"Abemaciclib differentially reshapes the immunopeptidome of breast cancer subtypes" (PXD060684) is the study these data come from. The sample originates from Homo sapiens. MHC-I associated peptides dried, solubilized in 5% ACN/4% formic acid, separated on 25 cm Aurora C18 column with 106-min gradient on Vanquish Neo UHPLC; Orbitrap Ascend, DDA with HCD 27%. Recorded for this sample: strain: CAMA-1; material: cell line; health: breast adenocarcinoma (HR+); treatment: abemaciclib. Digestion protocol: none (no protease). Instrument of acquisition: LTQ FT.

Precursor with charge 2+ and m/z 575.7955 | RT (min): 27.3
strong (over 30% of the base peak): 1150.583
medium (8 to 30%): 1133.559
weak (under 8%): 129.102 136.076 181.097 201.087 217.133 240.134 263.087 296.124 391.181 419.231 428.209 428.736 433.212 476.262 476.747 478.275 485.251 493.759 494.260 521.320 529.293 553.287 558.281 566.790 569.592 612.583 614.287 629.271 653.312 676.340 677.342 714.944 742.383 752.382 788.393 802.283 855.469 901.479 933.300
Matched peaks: 296.124: y2 | 485.251: b4 | 614.287: b5 | 742.383: b6 | 855.469: b7 | 419.231: b7-H2O^2+ | 476.747: b8-NH3^2+ | 566.790: precursor-H2O^2+ | 1150.583: precursor | 136.076: imm. Y
ID: RQAEEKLNY
Estimated confidence: good, 90%
Alternative assignments: none
Molecular formula: C49H79N15O17 | Calculated mass: 1149.5778 Da | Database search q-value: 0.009 | Source protein: Stathmin-3 (STMN3, Q9NZ72) | Protein positions: 130-138 | Species: Homo sapiens | Precursor neutral mass: 1149.576 Da | Stretches of unproven order: R1-E4, N8-Y9